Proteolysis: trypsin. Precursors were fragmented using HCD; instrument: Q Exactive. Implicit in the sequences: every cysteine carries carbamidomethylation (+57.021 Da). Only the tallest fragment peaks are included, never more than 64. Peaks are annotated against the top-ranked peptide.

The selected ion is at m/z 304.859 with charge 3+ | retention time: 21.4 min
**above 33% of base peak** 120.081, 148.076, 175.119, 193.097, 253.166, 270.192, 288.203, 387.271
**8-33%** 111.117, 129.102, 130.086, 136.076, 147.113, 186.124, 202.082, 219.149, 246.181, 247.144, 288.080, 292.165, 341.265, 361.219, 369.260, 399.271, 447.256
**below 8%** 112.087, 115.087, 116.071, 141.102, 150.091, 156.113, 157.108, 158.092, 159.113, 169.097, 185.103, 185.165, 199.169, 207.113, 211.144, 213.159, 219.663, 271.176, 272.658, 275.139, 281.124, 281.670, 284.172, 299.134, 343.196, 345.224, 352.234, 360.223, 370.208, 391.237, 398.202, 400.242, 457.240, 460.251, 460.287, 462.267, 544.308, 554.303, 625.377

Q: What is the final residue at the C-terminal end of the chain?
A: K, that is, lysine.

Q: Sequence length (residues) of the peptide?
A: 8 amino acid residues.

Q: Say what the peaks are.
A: [(253.166, "b2-NH3"), (270.192, "b2"), (369.260, "b3"), (129.102, "y1-H2O"), (147.113, "y1"), (130.086, "y1-NH3"), (341.265, "a3"), (447.256, "y4"), (246.181, "y2"), (544.308, "y5"), (299.134, "PSN internal"), (400.242, "y7^2"), (360.223, "y3"), (272.658, "y5^2"), (391.237, "y7-H2O^2"), (343.196, "y3-NH3"), (112.087, "imm. R-NH3"), (281.124, "PSN-H2O internal"), (352.234, "b3-NH3"), (398.202, "VPSN internal")]

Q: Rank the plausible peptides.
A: IRVPSNVK (high)

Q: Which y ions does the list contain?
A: y1, y2, y3, y4, y5 and y7.

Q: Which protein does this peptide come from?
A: Uncharacterized protein (BOX15_Mlig007489g2, A0A267ETH5), residues 3534 to 3541.

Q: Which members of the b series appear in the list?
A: b2 and b3.

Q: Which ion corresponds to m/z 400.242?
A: The annotation at m/z 400.242 is y7^2, which stands for the last 7 residues (RVPSNVK), charge 2+.